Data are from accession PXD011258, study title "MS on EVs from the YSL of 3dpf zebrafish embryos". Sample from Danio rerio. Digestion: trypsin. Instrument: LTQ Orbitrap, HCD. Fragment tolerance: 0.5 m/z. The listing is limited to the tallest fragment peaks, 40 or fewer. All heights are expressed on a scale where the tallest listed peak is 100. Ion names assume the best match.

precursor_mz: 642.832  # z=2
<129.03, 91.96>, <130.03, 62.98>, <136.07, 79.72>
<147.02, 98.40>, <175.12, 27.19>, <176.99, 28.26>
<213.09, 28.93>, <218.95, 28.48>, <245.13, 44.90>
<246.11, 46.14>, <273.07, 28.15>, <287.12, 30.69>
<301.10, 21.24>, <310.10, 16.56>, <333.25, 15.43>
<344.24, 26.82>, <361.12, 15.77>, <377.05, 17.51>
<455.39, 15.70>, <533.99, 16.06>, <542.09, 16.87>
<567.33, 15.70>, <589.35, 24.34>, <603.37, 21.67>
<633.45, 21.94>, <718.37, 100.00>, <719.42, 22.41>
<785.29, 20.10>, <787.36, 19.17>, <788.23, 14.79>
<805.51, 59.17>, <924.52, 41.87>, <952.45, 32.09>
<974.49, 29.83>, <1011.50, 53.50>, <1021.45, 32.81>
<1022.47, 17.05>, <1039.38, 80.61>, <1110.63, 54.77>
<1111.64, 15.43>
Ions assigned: y1 +K = 147.02; y2 +V = 246.11; y5 +SFS = 567.33; y8 +IED = 924.52; b2 +(cam)-FR = 361.12; b4 +IE = 603.37; b5 +D = 718.37; b6 +S = 805.51; b7 +F = 952.45; b8 +S = 1039.38; y1-H2O = 129.03; b2-NH3 = 344.24; b6-H2O = 787.36; b8-H2O = 1021.45; a1 = 176.99; y3 or a2 = 333.25; b5+i = 719.42
Hits:
1) (cam)-FRIEDSFSVK | more likely than not